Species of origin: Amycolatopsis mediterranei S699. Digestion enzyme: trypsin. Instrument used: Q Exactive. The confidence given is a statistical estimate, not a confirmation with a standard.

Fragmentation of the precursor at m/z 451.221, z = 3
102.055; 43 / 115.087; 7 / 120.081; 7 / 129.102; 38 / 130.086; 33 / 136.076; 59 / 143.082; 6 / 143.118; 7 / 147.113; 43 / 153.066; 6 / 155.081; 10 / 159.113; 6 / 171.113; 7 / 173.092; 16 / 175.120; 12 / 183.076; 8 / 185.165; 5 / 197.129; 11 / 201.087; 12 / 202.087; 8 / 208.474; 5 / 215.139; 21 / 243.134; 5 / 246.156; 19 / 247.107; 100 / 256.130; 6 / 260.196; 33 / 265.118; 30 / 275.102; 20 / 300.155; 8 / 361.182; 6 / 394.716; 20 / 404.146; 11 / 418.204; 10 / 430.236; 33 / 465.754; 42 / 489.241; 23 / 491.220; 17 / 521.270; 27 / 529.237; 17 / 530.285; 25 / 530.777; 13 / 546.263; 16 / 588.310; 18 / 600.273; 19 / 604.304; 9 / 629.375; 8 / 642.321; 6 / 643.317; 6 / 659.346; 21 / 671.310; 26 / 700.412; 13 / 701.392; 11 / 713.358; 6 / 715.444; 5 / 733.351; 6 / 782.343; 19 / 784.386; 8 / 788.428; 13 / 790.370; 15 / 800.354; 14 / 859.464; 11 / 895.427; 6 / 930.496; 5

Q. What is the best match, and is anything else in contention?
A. EYEAAADRGEIK (almost certain, 99%)

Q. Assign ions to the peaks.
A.
* 136.076 = immonium Y
* 147.113 = y1
* 102.055 = a1
* 465.754 = y9 2+
* 129.102 = y1-H2O
* 260.196 = y2
* 430.236 = y8 2+
* 130.086 = y1-NH3
* 265.118 = a2
* 521.270 = y10-H2O 2+
* 215.139 = EI-CO internal
* 394.716 = y7 2+
* 275.102 = b2-H2O
* 788.428 = y7
* 859.464 = y8
* 404.146 = b3-H2O
* 300.155 = GEI internal
* 115.087 = AA-CO internal
* 143.082 = AA internal
* 243.134 = EI internal
* 930.496 = y9
Apparently also in the isolation window: EALVQDAR (2+), giving y1 175.120, b2 201.087, y2 246.156, y3 361.182, y4 489.241, y5 588.310, y6 701.392